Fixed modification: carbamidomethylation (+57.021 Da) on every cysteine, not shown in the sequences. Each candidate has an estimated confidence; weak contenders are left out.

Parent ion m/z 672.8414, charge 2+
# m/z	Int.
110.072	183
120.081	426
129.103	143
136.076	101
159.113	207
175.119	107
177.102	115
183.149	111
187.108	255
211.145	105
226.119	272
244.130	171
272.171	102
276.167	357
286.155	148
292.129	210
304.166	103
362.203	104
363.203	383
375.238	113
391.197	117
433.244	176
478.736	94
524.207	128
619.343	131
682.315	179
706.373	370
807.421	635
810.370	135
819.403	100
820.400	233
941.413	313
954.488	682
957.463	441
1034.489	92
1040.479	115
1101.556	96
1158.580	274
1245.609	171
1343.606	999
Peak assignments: {"y3": 362.203, "y4": 433.244, "y6": 619.343, "y7": 706.373, "y8": 807.421, "y9": 954.488, "y10": 1101.556, "y11": 1158.580, "y12": 1245.609, "b2": 187.108, "b3": 244.130, "b4": 391.197, "y1-H2O": 129.103, "b3-H2O": 226.119, "a2": 159.113, "a4": 363.203, "internal SGF": 292.129, "immonium F": 120.081}
Ranked matches:
* VSGFFTSSVANTK	very high, 99%
Theoretical neutral mass: 1343.6721 Da | Cleavages seen: 9 of 12 | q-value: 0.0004 | Order not shown by the fragments: S8-V9, N11-K13

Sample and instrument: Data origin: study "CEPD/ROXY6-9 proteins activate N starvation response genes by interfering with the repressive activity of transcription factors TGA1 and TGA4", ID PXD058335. This one is from Arabidopsis thaliana. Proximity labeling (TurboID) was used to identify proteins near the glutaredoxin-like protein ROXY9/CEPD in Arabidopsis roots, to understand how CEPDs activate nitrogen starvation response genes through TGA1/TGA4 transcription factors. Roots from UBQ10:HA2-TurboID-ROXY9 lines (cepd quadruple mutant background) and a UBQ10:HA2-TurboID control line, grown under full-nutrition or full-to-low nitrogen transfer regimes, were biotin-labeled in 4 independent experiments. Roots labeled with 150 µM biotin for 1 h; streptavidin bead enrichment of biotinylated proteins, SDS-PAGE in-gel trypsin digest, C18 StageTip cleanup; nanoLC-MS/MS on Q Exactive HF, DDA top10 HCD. Conditions of this sample: strain: Col-0; material: root; treatment: biotin 150 µM, 1 h; extract: streptavidin pull-down of biotinylated proteins. Proteins were subjected to digestion with trypsin. MS used: Q Exactive HF. Fragment m/z values are singly charged equivalents where a charge could be assigned, and as recorded otherwise.